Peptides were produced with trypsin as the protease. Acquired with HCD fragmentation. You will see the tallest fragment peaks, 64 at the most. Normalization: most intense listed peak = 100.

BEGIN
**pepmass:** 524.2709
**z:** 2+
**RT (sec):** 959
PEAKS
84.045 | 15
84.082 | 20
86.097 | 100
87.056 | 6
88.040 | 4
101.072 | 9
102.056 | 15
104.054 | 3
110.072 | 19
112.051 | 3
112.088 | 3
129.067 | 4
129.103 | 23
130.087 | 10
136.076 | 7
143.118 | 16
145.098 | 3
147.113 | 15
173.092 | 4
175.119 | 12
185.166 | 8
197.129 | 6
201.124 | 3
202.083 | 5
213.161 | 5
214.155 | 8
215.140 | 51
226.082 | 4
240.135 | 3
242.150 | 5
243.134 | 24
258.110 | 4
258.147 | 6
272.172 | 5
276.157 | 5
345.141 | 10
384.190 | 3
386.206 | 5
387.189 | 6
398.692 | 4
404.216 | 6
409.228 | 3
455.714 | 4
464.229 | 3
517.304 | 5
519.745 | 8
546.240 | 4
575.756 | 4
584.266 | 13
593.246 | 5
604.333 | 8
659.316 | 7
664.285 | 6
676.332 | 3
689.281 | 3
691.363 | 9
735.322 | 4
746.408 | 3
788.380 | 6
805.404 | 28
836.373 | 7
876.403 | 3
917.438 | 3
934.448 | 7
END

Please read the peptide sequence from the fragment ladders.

The 2+ precursor ion, m/z 524.2709, has neutral mass 1046.527 Da.

Take water plus a proton (19.018) as the start and read the y series from the C-terminus:
y1 147.113: +128.095 = K
y2 276.157: +129.044 = E
y3 404.216: +128.059 = Q
y4 517.304: +113.088 = L/I
y5 604.333: +87.029 = S
y6 691.363: +87.030 = S
y7 805.404: +114.041 = N
y8 934.448: +129.044 = E
From the end of the y ladder to the whole peptide (MH+): 113.09 = L/I

For the matched peptide, LENSSLQEK, the calculated mass is 1046.524 Da. The mass differences alone cannot distinguish L from I.

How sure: 99%
Annotated peaks:
imm E-H2O	84.045
imm K-NH3	84.082
imm L/I	86.097
imm N	87.056
imm Q	101.072
imm E	102.056
y1-H2O	129.103
y1-NH3	130.087
y1	147.113
int. SL	201.124
int. NS	202.083
int. LQ-CO	214.155
a2	215.140
int. LQ	242.150
b2	243.134
int. QE	258.110
y2-H2O	258.147
y2	276.157
y3-H2O	386.206
y3-NH3	387.189
y3	404.216
y4	517.304
y5	604.333
y6	691.363
y7-NH3	788.380
y7	805.404
y8	934.448
Probably co-isolated: VLTAAGNSC[+57.0215]R (2+), giving y1 175.119, b2 213.161, y5 593.246, y6 664.285, y7 735.322, y8 836.373